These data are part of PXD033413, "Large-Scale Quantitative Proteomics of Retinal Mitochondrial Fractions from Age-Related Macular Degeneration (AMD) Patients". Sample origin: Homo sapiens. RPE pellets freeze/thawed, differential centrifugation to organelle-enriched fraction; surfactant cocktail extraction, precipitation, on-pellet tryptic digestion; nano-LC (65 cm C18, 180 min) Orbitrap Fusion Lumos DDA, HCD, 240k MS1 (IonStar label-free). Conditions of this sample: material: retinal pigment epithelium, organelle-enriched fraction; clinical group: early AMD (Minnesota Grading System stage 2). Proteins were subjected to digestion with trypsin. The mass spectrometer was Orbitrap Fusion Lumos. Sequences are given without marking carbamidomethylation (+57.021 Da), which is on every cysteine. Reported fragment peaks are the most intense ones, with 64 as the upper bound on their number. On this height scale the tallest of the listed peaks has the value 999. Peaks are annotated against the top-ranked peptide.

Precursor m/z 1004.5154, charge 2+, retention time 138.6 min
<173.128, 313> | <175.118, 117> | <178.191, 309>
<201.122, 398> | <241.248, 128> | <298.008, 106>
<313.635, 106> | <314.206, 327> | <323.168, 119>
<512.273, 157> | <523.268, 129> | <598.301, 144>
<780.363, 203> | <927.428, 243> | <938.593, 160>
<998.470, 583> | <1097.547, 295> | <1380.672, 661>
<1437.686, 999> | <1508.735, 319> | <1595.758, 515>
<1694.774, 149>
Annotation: 175.118: y1; 523.268: y4; 780.363: y6; 927.428: y7; 998.470: y8; 1097.547: y9; 1380.672: y11; 1437.686: y12; 1508.735: y13; 1595.758: y14; 201.122: b2; 314.206: b3; 173.128: a2
Best candidate: SIIVSAGPWVAFEQSNFR
ID confidence: 99%
Next best: none
Modified residues: none; Calculated monoisotopic mass: 2007.0214 Da; Bond coverage: 12 of 17; From protein: Beta-crystallin B1 (CRYBB1, P53674); Protein positions: 93-110; Precursor neutral mass: 2007.016 Da; Order taken from the database: S1-I2, P8-W9, E13-Q14, S15-F17